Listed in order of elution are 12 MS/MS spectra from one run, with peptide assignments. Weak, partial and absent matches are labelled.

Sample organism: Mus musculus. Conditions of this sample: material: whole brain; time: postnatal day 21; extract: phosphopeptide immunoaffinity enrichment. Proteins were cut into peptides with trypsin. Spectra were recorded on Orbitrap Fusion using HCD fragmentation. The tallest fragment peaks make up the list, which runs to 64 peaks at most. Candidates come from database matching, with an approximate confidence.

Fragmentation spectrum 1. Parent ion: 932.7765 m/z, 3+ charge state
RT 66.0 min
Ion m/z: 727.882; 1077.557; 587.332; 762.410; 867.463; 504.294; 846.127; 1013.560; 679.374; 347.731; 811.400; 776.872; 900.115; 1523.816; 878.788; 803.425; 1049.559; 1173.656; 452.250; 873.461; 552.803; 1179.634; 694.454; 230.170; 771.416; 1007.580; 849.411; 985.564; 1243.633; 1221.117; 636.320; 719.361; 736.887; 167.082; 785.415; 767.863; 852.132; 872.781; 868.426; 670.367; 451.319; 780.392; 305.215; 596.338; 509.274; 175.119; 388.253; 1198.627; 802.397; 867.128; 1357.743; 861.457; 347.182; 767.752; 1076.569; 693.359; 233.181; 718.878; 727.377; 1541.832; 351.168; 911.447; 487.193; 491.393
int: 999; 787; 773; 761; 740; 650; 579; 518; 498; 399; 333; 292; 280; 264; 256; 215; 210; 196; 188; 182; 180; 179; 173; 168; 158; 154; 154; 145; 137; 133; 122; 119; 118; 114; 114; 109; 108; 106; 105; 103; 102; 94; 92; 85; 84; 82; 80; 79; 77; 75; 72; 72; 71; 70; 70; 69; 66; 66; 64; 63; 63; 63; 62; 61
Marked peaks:
* 175.12 = y(1)+ +R
* 694.45 = y(3)+ +SK(tmtpro)
* 347.73 = y(3)++
* 1007.58 = y(6)+ +PTD
* 504.29 = y(6)++
* 636.32 = y(8)++ +PS(ph)
* 452.25 = b(1)+ +(tmtpro)-M(ox)
* 509.27 = b(2)+ +G
* 693.36 = b(4)+ +PS
* 780.39 = b(5)+ +S
* 1173.66 = y(8)-H3PO4+
* 587.33 = y(8)-H3PO4++
* 1357.74 = y(10)-H3PO4+
* 679.37 = y(10)-H3PO4++
* 719.36 = y(10)-H2O++
* 1541.83 = y(12)-H3PO4+
* 771.42 = y(12)-H3PO4++
* 811.40 = y(12)-H2O++
* 849.41 = b(6)-H3PO4+
* 1243.63 = b(10)-H3PO4+
* 900.12 = precursor-H3PO4+++
* 911.45 = precursor-CH4SO+++
* 305.22 = intact tag
Leading candidate: (tmtpro)-M(ox)GPSSS(ph)PIPSPSPS(ph)PTDSK(tmtpro)R
Chance of being right: 55%
Lower-ranked matches: (tmtpro)-M(ox)GPSSSPIPS(ph)PSPS(ph)PTDSK(tmtpro)R 40%
Same sequence; the site is what is uncertain.
Species: Mus musculus

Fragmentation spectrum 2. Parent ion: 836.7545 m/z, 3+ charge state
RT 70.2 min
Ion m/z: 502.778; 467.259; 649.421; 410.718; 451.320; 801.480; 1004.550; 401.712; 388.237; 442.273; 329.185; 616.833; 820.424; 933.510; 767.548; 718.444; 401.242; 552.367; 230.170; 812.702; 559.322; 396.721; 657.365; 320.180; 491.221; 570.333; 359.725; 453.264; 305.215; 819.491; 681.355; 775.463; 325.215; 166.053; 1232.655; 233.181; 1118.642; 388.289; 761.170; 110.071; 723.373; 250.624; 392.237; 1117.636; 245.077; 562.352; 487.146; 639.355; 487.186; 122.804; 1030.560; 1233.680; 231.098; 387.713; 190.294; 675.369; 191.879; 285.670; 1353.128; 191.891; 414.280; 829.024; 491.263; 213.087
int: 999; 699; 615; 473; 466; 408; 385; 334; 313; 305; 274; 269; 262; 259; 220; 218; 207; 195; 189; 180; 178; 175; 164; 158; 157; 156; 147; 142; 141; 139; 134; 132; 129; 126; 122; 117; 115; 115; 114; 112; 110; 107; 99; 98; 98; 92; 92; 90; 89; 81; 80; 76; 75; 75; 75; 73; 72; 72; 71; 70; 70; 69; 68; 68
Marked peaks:
* 451.32 = y(1)+ +K(tmtpro)
* 552.37 = y(2)+ +T
* 649.42 = y(3)+ +P
* 325.22 = y(3)++
* 442.27 = b(1)+ +(tmtpro)-H
* 570.33 = b(2)+ +Q
* 285.67 = b(2)++
* 657.37 = b(3)+ +S
* 329.19 = b(3)++
* 820.42 = b(4)+ +Y
* 410.72 = b(4)++
* 933.51 = b(5)+ +L
* 467.26 = b(5)++
* 1004.55 = b(6)+ +A
* 502.78 = b(6)++
* 1117.64 = b(7)+ +L
* 559.32 = b(7)++
* 1232.66 = b(8)+ +D
* 616.83 = b(8)++
* 681.36 = b(9)++ +E
* 718.44 = y(4)-H3PO4+
* 359.73 = y(4)-H3PO4++
* 819.49 = y(5)-H3PO4+
* 639.36 = b(3)-H2O+
* 320.18 = b(3)-H2O++
* 401.71 = b(4)-H2O++
* 414.28 = a(1)+
* 213.09 = int(ET-H2O)
* 231.10 = int(ET)
* 245.08 = int(DE)
* 110.07 = imm. H
* 305.22 = intact tag
* 1118.64 = b(7)+ isotope
Leading candidate: (tmtpro)-HQSYLALDETETS(ph)PTK(tmtpro)
Chance of being right: 98%
Theoretical neutral mass: 2507.2442 Da | Species: Mus musculus

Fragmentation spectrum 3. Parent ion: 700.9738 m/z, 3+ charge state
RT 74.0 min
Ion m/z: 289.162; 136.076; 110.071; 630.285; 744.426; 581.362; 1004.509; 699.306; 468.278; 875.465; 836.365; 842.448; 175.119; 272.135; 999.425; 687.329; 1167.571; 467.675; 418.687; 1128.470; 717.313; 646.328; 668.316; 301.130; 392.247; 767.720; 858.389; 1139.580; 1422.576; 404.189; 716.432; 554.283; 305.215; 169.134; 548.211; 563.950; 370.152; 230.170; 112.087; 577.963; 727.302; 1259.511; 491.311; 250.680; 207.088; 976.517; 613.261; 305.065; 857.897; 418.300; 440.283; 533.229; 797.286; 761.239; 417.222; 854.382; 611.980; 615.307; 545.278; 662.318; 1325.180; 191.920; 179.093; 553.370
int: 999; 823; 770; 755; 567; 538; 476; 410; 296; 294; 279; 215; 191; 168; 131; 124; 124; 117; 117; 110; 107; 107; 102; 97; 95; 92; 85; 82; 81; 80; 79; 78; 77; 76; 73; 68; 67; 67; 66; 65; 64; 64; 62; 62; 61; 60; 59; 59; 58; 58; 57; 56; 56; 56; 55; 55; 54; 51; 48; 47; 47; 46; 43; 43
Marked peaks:
* 175.12 = y(1)+ +R
* 289.16 = y(2)+ +N
* 404.19 = y(3)+ +D
* 533.23 = y(4)+ +E
* 630.29 = y(5)+ +P
* 797.29 = y(6)+ +S(ph)
* 467.68 = y(7)++ +H
* 468.28 = b(1)+ +(tmtpro)-Y
* 581.36 = b(2)+ +L
* 744.43 = b(3)+ +Y
* 875.47 = b(4)+ +M
* 1004.51 = b(5)+ +E
* 1167.57 = b(6)+ +Y
* 272.14 = y(2)-NH3+
* 613.26 = y(5)-NH3+
* 699.31 = y(6)-H3PO4+
* 836.37 = y(7)-H3PO4+
* 418.69 = y(7)-H3PO4++
* 999.43 = y(8)-H3PO4+
* 1128.47 = y(9)-H3PO4+
* 1259.51 = y(10)-H3PO4+
* 1422.58 = y(11)-H3PO4+
* 687.33 = b(8)-H3PO4++
* 857.90 = b(11)-H3PO4++
* 440.28 = a(1)+
* 553.37 = a(2)+
* 716.43 = a(3)+
* 976.52 = a(5)+
* 1139.58 = a(6)+
* 668.32 = precursor-H3PO4+++
* 301.13 = int(YH)
* 305.07 = int(HS(ph))
* 110.07 = imm. H
* 112.09 = imm. R-NH3
* 136.08 = imm. Y
* 305.22 = intact tag
Leading candidate: (tmtpro)-YLYMEYHS(ph)PEDNR
Chance of being right: 99%
Theoretical neutral mass: 2099.8984 Da | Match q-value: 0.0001 | Species: Mus musculus

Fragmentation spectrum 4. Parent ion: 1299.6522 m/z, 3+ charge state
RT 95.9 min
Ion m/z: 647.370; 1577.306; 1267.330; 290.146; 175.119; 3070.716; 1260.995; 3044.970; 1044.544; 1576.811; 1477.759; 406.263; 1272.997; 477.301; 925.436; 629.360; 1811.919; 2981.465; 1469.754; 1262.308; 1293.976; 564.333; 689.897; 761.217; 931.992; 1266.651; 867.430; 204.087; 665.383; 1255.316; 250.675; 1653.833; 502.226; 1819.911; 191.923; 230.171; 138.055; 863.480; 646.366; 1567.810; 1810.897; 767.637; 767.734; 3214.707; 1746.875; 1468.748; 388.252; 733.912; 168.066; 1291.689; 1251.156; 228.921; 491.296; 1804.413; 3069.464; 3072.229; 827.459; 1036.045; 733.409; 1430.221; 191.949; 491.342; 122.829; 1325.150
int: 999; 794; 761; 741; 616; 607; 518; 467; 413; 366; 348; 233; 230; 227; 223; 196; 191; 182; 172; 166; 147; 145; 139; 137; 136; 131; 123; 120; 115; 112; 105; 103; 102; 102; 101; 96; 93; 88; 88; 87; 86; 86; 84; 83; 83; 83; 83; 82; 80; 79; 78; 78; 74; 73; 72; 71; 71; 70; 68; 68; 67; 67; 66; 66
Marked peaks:
* 175.12 = y(1)+ +R
* 290.15 = y(2)+ +D
* 502.23 = y(4)+ +PD
* 689.90 = y(12)++
* 733.41 = y(13)++ +S
* 931.99 = y(17)++
* 1044.54 = y(19)++ +PQ
* 1477.76 = y(28)++
* 1576.81 = y(30)++ +PT
* 406.26 = b(1)+ +(tmtpro)-T
* 477.30 = b(2)+ +A
* 564.33 = b(3)+ +S
* 1746.88 = b(31)++
* 1804.41 = b(32)++ +D
* 1036.05 = y(19)-NH3++
* 1468.75 = y(28)-H2O++
* 1567.81 = y(30)-H2O++
* 647.37 = b(4)-H3PO4+
* 925.44 = b(6)-H2O+
* 1469.75 = b(13)-H3PO4+
* 1293.98 = precursor-NH3+++
* 733.91 = y(13)++ isotope
* 1577.31 = y(30)++ isotope
Leading candidate: (tmtpro)-TAST(ph)PTPPQTGGSLEPQPNGESPQVAVIIRPDDR
Chance of being right: 40%
Lower-ranked matches: (tmtpro)-TASTPT(ph)PPQTGGSLEPQPNGESPQVAVIIRPDDR 35%; (tmtpro)-TASTPTPPQTGGS(ph)LEPQPNGESPQVAVIIRPDDR 10%
Same sequence; the site is what is uncertain.
Species: Mus musculus

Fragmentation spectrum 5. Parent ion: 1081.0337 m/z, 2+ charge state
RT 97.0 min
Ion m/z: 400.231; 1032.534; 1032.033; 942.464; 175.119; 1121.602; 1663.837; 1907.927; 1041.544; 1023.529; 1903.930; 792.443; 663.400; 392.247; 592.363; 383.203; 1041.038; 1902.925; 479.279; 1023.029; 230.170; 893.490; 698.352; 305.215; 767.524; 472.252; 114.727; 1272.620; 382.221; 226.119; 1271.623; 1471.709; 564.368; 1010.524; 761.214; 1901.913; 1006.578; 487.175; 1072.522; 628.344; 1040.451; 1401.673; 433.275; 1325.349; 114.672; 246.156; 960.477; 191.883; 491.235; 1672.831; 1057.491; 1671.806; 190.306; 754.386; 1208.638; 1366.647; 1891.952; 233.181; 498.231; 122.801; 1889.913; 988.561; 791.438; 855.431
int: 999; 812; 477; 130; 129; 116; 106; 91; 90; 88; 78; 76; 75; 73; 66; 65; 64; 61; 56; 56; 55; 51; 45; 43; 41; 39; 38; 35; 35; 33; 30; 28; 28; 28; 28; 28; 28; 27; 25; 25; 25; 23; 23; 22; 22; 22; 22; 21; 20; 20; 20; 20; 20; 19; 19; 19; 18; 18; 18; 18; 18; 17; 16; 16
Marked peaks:
* 175.12 = y(1)+ +R
* 400.23 = y(3)+ +PQ
* 628.34 = y(5)+ +LD
* 1040.45 = y(9)+
* 392.25 = b(1)+ +(tmtpro)-S
* 479.28 = b(2)+ +S
* 592.36 = b(3)+ +L
* 663.40 = b(4)+ +A
* 792.44 = b(5)+ +E
* 893.49 = b(6)+ +T
* 1006.58 = b(7)+ +L
* 1121.60 = b(8)+ +D
* 1208.64 = b(9)+ +S
* 382.22 = y(3)-H2O+
* 383.20 = y(3)-NH3+
* 498.23 = y(4)-NH3+
* 754.39 = y(7)-H3PO4+
* 855.43 = y(8)-H3PO4+
* 942.46 = y(9)-H3PO4+
* 1057.49 = y(10)-H3PO4+
* 1271.62 = y(12)-H3PO4+
* 1471.71 = y(14)-H3PO4+
* 1671.81 = y(16)-H3PO4+
* 988.56 = b(7)-H2O+
* 1663.84 = b(14)-H3PO4+
* 564.37 = a(3)+
* 1032.03 = precursor-H3PO4++
* 226.12 = int(PQ)
* 305.22 = intact tag
* 1032.53 = precursor-H3PO4++ isotope
* 1272.62 = y(12)-H3PO4+ isotope
Leading candidate: (tmtpro)-SSLAETLDSTGS(ph)LDPQR
Chance of being right: 75%
Lower-ranked matches: (tmtpro)-SSLAETLDST(ph)GSLDPQR 15%
Same sequence; the site is what is uncertain.
Species: Mus musculus

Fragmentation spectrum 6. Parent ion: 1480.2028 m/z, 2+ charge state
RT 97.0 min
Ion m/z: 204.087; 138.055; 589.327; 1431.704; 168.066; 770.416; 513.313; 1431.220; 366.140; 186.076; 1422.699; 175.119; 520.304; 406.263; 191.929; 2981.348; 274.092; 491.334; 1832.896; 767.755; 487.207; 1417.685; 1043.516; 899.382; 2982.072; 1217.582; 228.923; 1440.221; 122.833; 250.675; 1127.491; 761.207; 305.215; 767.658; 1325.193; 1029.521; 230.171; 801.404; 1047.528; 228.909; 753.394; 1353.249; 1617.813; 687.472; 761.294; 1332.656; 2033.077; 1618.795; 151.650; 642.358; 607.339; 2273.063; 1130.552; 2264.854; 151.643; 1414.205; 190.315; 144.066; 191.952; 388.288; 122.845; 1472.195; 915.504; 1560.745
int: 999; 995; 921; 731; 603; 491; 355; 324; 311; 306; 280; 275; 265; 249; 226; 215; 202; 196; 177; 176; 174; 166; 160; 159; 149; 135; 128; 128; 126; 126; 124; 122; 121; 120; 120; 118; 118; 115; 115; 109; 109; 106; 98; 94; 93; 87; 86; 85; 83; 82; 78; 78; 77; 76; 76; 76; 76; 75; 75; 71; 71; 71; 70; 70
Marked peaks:
* 175.12 = y(1)+ +R
* 513.31 = y(4)+ +PLQ
* 642.36 = y(5)+ +E
* 770.42 = y(6)+ +Q
* 1043.52 = y(9)+ +GTD
* 1130.55 = y(10)+ +S
* 1217.58 = y(11)+ +S
* 1417.69 = y(13)+ +SL
* 1617.81 = y(15)+ +SL
* 1832.90 = y(17)+ +SQ
* 2273.06 = y(21)+
* 406.26 = b(1)+ +(tmtpro)-T
* 520.30 = b(2)+ +N
* 899.38 = b(5)+ +S(ph)PD
* 1127.49 = b(7)+ +LD
* 753.39 = y(6)-NH3+
* 589.33 = b(3)-H3PO4+
* 801.40 = b(5)-H3PO4+
* 1029.52 = b(7)-H3PO4+
* 1431.22 = precursor-H3PO4++
* 305.22 = intact tag
Leading candidate: (tmtpro)-TNS(ph)PDLDSQSLSLSSGTDQEPLQR
Chance of being right: 99%
Theoretical neutral mass: 2958.3780 Da | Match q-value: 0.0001 | Species: Mus musculus

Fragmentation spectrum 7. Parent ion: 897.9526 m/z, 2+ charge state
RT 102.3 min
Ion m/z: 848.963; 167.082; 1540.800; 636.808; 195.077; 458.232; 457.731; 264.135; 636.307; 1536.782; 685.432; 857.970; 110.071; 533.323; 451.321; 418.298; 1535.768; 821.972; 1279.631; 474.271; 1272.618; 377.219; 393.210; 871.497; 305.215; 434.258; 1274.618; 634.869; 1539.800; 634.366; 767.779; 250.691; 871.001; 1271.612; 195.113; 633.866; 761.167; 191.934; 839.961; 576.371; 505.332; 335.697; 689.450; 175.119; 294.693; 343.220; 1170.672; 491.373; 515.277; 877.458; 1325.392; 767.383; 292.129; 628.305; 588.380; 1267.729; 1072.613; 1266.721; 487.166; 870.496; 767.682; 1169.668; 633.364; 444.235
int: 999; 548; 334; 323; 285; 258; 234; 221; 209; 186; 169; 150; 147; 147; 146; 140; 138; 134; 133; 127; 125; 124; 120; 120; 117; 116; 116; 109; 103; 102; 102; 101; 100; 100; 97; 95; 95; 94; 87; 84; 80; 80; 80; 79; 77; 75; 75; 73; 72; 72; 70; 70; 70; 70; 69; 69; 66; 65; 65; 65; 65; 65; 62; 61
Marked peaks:
* 175.12 = y(1)+ +R
* 418.30 = b(1)+ +(tmtpro)-L
* 505.33 = b(2)+ +S
* 576.37 = b(3)+ +A
* 689.45 = b(4)+ +L
* 1279.63 = y(12)-H3PO4+
* 848.96 = precursor-H3PO4++
* 305.22 = intact tag
Leading candidate: (tmtpro)-LSALS(ph)TGSNEYLR
Chance of being right: 45%
Lower-ranked matches: (tmtpro)-LSALSTGS(ph)NEYLR 20%; (tmtpro)-LSALST(ph)GSNEYLR 20%
Same sequence; the site is what is uncertain.
Species: Mus musculus

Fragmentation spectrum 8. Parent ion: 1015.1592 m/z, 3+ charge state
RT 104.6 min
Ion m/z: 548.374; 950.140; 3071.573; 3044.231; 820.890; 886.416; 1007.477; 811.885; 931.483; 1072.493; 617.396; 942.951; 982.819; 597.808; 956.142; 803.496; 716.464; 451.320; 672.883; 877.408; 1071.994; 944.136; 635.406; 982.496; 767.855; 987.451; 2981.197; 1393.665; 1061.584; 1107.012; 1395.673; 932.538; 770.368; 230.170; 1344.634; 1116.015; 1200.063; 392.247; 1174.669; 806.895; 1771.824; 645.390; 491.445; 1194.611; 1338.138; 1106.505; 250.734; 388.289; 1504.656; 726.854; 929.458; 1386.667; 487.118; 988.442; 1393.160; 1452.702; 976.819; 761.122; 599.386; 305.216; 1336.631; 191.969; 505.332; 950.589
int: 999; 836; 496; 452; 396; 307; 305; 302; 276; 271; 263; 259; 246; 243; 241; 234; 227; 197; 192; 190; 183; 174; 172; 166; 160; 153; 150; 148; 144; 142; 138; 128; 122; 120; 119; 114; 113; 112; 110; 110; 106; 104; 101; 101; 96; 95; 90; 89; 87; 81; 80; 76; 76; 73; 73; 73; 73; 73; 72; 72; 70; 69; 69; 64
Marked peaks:
* 451.32 = y(1)+ +K(tmtpro)
* 548.37 = y(2)+ +P
* 1194.61 = b(8)+
* 597.81 = b(8)++
* 1452.70 = b(10)+ +EE
* 726.85 = b(10)++
* 770.37 = b(11)++ +S
* 820.89 = b(12)++ +T
* 1771.82 = b(13)+ +M
* 886.42 = b(13)++
* 942.95 = b(14)++ +L
* 1007.48 = b(15)++ +E
* 1071.99 = b(16)++ +E
* 617.40 = y(3)-H3PO4+
* 716.46 = y(4)-H3PO4+
* 803.50 = y(5)-H3PO4+
* 932.54 = y(6)-H3PO4+
* 1174.67 = y(8)-H3PO4+
* 1386.67 = y(9)-NH3+
* 1061.58 = b(7)-H2O+
* 811.89 = b(12)-H2O++
* 877.41 = b(13)-H2O++
* 1106.51 = b(17)-H2O++
* 1107.01 = b(17)-NH3++
* 392.25 = a(1)+
* 982.50 = precursor-H3PO4+++
* 305.22 = intact tag
* 1072.49 = b(16)++ isotope
Leading candidate: (tmtpro)-DRFGLEGDEESTMLEESVS(ph)PK(tmtpro)
Chance of being right: 55%
Lower-ranked matches: (tmtpro)-DRFGLEGDEESTMLEES(ph)VSPK(tmtpro) 40%
Same sequence; the site is what is uncertain.
Species: Mus musculus

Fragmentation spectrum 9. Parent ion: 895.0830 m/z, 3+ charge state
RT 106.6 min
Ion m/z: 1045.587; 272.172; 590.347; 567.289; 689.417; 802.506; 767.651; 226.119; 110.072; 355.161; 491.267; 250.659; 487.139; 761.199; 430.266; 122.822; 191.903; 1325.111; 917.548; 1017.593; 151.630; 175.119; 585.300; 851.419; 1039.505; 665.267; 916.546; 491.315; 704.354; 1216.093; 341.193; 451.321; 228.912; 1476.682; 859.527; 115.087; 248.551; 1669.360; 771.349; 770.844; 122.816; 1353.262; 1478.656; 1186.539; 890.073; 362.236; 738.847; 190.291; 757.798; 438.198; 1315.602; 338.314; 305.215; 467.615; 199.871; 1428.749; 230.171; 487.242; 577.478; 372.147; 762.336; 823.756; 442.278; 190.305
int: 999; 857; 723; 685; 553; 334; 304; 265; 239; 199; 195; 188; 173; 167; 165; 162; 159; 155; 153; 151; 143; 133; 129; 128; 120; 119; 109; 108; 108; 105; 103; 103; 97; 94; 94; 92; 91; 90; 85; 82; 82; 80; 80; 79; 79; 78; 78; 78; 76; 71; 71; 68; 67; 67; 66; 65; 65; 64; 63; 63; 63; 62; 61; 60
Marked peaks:
* 175.12 = y(1)+ +R
* 272.17 = y(2)+ +P
* 665.27 = y(5)+ +PES(ph)
* 362.24 = b(1)+ +(tmtpro)-G
* 590.35 = b(3)+ +LD
* 689.42 = b(4)+ +V
* 802.51 = b(5)+ +L
* 859.53 = b(6)+ +G
* 916.55 = b(7)+ +G
* 1045.59 = b(8)+ +E
* 341.19 = y(3)-H3PO4+
* 567.29 = y(5)-H3PO4+
* 704.35 = y(6)-H3PO4+
* 851.42 = y(7)-H3PO4+
* 1039.51 = y(9)-H3PO4+
* 1186.54 = y(10)-H3PO4+
* 770.84 = y(13)-H3PO4++
* 1017.59 = a(8)+
* 226.12 = int(PQ)
* 355.16 = int(EPQ)
* 110.07 = imm. H
* 305.22 = intact tag
* 771.35 = y(13)-H3PO4++ isotope
Leading candidate: (tmtpro)-GLDVLGGEPQEM(ox)STFHPES(ph)PR
Chance of being right: 99%
Theoretical neutral mass: 2682.2321 Da | Species: Mus musculus

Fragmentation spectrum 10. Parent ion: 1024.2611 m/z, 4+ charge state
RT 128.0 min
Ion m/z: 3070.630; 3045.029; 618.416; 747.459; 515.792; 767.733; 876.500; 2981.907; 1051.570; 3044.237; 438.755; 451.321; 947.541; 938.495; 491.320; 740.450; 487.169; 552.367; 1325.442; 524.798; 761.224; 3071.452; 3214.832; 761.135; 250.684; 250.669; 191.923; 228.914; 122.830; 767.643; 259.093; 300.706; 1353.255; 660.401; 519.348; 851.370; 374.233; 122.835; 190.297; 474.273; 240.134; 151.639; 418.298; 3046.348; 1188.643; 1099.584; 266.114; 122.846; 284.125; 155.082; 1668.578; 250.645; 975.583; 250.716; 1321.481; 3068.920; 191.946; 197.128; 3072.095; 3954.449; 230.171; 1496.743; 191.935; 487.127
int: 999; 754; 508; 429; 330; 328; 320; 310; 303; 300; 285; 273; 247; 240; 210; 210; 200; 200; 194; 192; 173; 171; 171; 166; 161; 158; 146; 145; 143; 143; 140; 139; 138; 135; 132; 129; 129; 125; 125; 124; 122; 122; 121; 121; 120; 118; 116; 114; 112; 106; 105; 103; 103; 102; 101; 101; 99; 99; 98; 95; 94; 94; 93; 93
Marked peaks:
* 451.32 = y(1)+ +K(tmtpro)
* 552.37 = y(2)+ +T
* 740.45 = y(4)+ +ST
* 1099.58 = y(8)+
* 660.40 = b(4)+
* 938.50 = b(6)+ +YD
* 1051.57 = b(7)+ +I
* 1496.74 = b(11)+
Leading candidate: (tmtpro)-AGNLYDISEDNS(ph)LQELDQPAAPVAVSSNASTTK(tmtpro)
Chance of being right: 65%
Lower-ranked matches: (tmtpro)-AGNLYDIS(ph)EDNSLQELDQPAAPVAVSSNASTTK(tmtpro) 15%
Same sequence; the site is what is uncertain.

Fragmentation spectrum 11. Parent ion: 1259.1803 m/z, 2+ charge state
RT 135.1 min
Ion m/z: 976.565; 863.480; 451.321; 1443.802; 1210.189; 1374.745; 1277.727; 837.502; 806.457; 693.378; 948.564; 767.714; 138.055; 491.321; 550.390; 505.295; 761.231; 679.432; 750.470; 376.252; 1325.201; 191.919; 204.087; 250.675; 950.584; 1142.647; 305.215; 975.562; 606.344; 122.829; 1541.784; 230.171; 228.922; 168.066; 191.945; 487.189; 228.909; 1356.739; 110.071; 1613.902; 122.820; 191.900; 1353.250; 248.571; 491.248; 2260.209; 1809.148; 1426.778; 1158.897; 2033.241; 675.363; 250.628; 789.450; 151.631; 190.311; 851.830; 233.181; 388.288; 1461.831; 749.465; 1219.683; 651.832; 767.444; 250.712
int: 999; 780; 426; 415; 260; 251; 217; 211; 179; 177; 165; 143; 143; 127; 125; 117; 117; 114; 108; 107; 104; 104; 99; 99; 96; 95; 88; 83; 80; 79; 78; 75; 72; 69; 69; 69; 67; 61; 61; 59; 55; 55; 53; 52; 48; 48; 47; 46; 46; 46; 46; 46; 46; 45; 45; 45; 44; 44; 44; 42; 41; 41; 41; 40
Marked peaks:
* 451.32 = y(1)+ +K(tmtpro)
* 550.39 = y(2)+ +V
* 679.43 = y(3)+ +E
* 750.47 = y(4)+ +A
* 837.50 = y(5)+ +S
* 950.58 = y(6)+ +I
* 1277.73 = y(9)+ +PTE
* 1541.78 = y(11)+ +PS(ph)
* 376.25 = b(1)+ +(tmtpro)-A
* 505.30 = b(2)+ +E
* 606.34 = b(3)+ +T
* 693.38 = b(4)+ +S
* 806.46 = b(5)+ +L
* 863.48 = b(6)+ +G
* 976.57 = b(7)+ +I
* 1443.80 = y(11)-H3PO4+
* 1613.90 = y(13)-H3PO4+
* 675.36 = b(4)-H2O+
* 1142.65 = b(9)-H3PO4+
* 948.56 = a(7)+
* 1210.19 = precursor-H3PO4++
* 305.22 = intact tag
Leading candidate: (tmtpro)-AETSLGIPS(ph)PTEISAEVK(tmtpro)
Chance of being right: 99%
Theoretical neutral mass: 2516.3272 Da | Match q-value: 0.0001 | Species: Mus musculus

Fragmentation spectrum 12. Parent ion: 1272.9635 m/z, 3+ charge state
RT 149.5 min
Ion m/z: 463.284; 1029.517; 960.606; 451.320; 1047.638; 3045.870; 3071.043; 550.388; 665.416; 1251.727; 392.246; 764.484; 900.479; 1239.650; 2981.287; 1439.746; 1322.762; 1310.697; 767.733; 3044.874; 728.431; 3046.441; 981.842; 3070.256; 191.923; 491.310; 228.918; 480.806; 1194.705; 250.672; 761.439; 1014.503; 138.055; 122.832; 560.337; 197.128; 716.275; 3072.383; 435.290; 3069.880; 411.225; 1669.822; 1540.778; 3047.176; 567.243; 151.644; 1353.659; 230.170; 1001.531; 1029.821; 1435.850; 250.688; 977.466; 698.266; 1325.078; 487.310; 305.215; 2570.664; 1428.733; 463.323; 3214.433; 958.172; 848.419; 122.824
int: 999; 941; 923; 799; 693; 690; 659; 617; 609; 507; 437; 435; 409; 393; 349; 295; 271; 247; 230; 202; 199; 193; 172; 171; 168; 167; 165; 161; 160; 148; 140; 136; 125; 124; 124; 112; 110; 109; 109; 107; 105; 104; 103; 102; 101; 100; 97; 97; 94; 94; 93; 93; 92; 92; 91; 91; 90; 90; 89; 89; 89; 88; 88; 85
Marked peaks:
* 451.32 = y(1)+ +K(tmtpro)
* 550.39 = y(2)+ +V
* 665.42 = y(3)+ +D
* 764.48 = y(4)+ +V
* 960.61 = y(6)+ +PV
* 480.81 = y(6)++
* 1047.64 = y(7)+ +S
* 1194.71 = y(8)+ +F
* 1251.73 = y(9)+ +G
* 1322.76 = y(10)+ +A
* 1435.85 = y(11)+ +L
* 392.25 = b(1)+ +(tmtpro)-S
* 463.28 = b(2)+ +A
* 560.34 = b(3)+ +P
* 728.43 = b(5)+ +PA
* 900.48 = b(7)+ +GD
* 1029.52 = b(8)+ +E
* 1239.65 = b(10)+ +PL
* 1310.70 = b(11)+ +A
* 1439.75 = b(12)+ +E
* 1540.78 = b(13)+ +T
* 1669.82 = b(14)+ +E
* 435.29 = a(2)+
* 197.13 = int(PV)
* 411.23 = int(EPLA)
* 567.24 = int(PPAGDE)
* 305.22 = intact tag
Leading candidate: (tmtpro)-SAPPAGDEPLAETESES(ph)EAELAGFSPVVDVK(tmtpro)
Chance of being right: 55%
Lower-ranked matches: (tmtpro)-SAPPAGDEPLAETES(ph)ESEAELAGFSPVVDVK(tmtpro) 45%
Same sequence; the site is what is uncertain.
Species: Mus musculus